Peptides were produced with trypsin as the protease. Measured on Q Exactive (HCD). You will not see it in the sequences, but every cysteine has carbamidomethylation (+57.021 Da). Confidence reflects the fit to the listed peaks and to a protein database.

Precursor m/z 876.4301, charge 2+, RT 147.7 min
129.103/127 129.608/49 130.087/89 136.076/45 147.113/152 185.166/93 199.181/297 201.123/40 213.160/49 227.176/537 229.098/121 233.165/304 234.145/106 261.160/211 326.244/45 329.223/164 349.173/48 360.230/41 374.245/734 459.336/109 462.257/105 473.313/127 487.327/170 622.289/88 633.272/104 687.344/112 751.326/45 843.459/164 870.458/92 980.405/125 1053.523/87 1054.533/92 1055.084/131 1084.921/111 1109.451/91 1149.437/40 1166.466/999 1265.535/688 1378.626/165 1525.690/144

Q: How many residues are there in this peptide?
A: Number of residues: 15.

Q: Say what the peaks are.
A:
m/z 147.11: y1
m/z 234.15: y2
m/z 349.17: y3
m/z 462.26: y4
m/z 622.29: y5
m/z 751.33: y6
m/z 980.41: y8
m/z 1109.45: y9
m/z 1166.47: y10
m/z 1265.54: y11
m/z 633.27: y11++
m/z 1378.63: y12
m/z 1525.69: y13
m/z 227.18: b2
m/z 374.25: b3
m/z 487.33: b4
m/z 129.10: y1-H2O
m/z 130.09: y1-NH3
m/z 1149.44: y10-NH3
m/z 199.18: a2
m/z 459.34: a4
m/z 185.17: internal-IV-CO
m/z 213.16: internal-IV
m/z 233.17: internal-LF-CO
m/z 261.16: internal-LF
m/z 360.23: internal-FIV
m/z 473.31: internal-LFIV

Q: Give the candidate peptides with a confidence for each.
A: ILFIVGENDECLDSK, 99%

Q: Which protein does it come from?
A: Acyl-coenzyme A amino acid N-acyltransferase 2 (Acnat2, Q8BGG9), residues 321 to 335.

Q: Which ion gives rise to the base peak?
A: You are looking at y10 at m/z 1166.466, which corresponds to the last 10 residues (GENDECLDSK), charge 1+.

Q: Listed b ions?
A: b2, b3 and b4.